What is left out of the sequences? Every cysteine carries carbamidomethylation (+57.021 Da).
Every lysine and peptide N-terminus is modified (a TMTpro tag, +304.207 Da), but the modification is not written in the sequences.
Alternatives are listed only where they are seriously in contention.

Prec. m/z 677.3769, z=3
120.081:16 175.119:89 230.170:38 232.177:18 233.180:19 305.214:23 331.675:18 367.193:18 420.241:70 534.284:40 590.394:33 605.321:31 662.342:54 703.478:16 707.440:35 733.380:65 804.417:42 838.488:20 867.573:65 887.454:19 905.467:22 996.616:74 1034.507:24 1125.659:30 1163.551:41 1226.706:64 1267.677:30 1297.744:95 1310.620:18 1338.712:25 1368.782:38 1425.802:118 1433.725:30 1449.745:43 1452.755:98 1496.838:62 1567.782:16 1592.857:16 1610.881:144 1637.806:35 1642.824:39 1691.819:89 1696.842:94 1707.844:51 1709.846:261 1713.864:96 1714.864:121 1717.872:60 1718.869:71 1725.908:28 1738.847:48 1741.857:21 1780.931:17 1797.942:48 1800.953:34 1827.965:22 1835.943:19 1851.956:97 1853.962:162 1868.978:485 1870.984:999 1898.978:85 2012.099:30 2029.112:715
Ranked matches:
#1 DNAGAATEEFIKR [near certain]
Modified residues: only the fixed ones
Molecular formula: C76[13C]14H146N20[15N]4O28
Mass error: -0.0 ppm
Intensity explained: 24%
Bond coverage: 11 of 12
Taxon: Rattus norvegicus
Peak assignments: 120.08: immonium F | 175.12: y1+ | 305.21: whole tag | 420.24: b1+ | 534.28: b2+ | 590.39: y2-NH3+ | 605.32: b3+ | 662.34: b4+ | 703.48: y3-NH3+ | 733.38: b5+ | 804.42: b6+ | 867.57: y4+ | 887.45: b7-H2O+ | 905.47: b7+ | 996.62: y5+ | 1034.51: b8+ | 1125.66: y6+ | 1163.55: b9+ | 1226.71: y7+ | 1297.74: y8+ | 1310.62: b10+ | 1368.78: y9+ | 1425.80: y10+ | 1496.84: y11+ | 1592.86: y12-H2O+ | 1610.88: y12+

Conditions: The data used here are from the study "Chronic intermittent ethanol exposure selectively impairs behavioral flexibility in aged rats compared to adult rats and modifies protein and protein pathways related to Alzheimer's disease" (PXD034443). The sample was sourced from Rattus norvegicus. Sample details: material: hippocampus; time: aged (70 weeks old at start); tmt mix: ethanol gavage and water gavage rats; fraction: 19. For digestion, trypsin was used. Data acquired on Q Exactive HF.